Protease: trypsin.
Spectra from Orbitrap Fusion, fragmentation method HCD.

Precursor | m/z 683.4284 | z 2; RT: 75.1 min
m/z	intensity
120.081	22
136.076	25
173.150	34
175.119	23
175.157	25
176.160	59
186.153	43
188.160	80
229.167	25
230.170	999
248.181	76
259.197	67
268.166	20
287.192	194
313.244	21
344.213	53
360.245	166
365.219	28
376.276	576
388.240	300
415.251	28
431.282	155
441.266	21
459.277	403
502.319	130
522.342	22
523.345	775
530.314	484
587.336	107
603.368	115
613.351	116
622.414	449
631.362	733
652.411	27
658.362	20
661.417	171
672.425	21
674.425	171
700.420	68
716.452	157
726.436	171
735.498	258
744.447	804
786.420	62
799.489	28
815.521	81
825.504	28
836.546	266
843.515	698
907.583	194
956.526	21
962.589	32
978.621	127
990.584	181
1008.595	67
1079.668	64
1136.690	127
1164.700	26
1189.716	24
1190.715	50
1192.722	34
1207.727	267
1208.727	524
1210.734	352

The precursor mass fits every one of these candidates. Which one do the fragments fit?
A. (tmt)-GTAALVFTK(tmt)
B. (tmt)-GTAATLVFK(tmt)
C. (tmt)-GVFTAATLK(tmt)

Pick B, (tmt)-GTAATLVFK(tmt). Matched ions (b and y): 10 for A, 16 for B and 4 for C.

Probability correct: 99%
What each peak is: 120.081 imm(F) | 230.170 tag ion | 259.197 a1 | 287.192 b1 | 360.245 a2 | 376.276 y1 | 388.240 b2 | 431.282 a3 | 441.266 b3-H2O | 459.277 b3 | 502.319 a4 | 523.345 y2 | 530.314 b4 | 603.368 a5 | 613.351 b5-H2O | 622.414 y3 | 631.362 b5 | 674.425 prec-H2O++ | 716.452 a6 | 726.436 b6-H2O | 735.498 y4 | 744.447 b6 | 815.521 a7 | 825.504 b7-H2O | 836.546 y5 | 843.515 b7 | 907.583 y6 | 962.589 a8 | 978.621 y7 | 990.584 b8 | 1079.668 y8